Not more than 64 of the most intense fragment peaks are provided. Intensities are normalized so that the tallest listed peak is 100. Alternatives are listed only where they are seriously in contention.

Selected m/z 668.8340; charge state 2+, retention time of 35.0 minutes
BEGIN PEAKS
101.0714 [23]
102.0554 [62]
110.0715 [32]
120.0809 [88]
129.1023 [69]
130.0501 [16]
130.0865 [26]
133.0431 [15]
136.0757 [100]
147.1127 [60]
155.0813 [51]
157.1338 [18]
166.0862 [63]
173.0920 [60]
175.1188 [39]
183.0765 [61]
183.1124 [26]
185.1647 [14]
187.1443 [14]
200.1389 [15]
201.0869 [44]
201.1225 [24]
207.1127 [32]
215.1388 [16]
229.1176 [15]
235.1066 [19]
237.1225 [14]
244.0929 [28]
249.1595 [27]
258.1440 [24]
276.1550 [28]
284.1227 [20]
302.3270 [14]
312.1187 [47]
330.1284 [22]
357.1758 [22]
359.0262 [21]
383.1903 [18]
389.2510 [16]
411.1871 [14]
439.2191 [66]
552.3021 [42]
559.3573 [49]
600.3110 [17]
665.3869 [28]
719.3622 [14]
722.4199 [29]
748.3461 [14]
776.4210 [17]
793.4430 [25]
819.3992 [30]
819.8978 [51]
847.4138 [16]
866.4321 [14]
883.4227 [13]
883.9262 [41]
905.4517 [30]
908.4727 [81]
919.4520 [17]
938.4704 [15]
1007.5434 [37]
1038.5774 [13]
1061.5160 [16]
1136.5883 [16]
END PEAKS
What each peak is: 147.1127 y1 +K; 276.1550 y2 +E; 439.2191 y3 +Y; 552.3021 y4 +L; 665.3869 y5 +L; 793.4430 y6 +Q; 908.4727 y7 +D; 1007.5434 y8 +V; 1136.5883 y9 +E; 201.0869 b2 +EA; 330.1284 b3 +E; 1061.5160 b9; 129.1023 y1-18; 130.0865 y1-17; 258.1440 y2-18; 776.4210 y6-17; 183.0765 b2-18; 312.1187 b3-18; 411.1871 b4-18; 102.0554 a1; 173.0920 a2; 201.1225 internal EV-28; 229.1176 internal EV; 244.0929 internal DQ; 357.1758 internal DQL; 101.0714 imm Q; 136.0757 imm Y
Best match: EAEVDQLLYEK (0.99)
PTMs: none
Chemical formula: C59H93N13O22
Monoisotopic mass: 1335.6558 Da
Backbone bonds with an ion: 9 of 10
From protein: Median body protein / Chromosome segregation protein SMC (QR46_1201, A0A132NXI7)
Residues: 416-426
Neutral mass: 1335.653 Da

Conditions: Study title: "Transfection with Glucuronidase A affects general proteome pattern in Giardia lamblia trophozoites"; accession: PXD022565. Organism of origin: Giardia duodenalis assemblage B. Recorded for this sample: strain: WBC6; material: trophozoites; genotype: wild type (untransfected); medium: modified TYI-S-33. Peptides were produced with trypsin as the protease. Instrument: Q Exactive HF (fragmentation by HCD).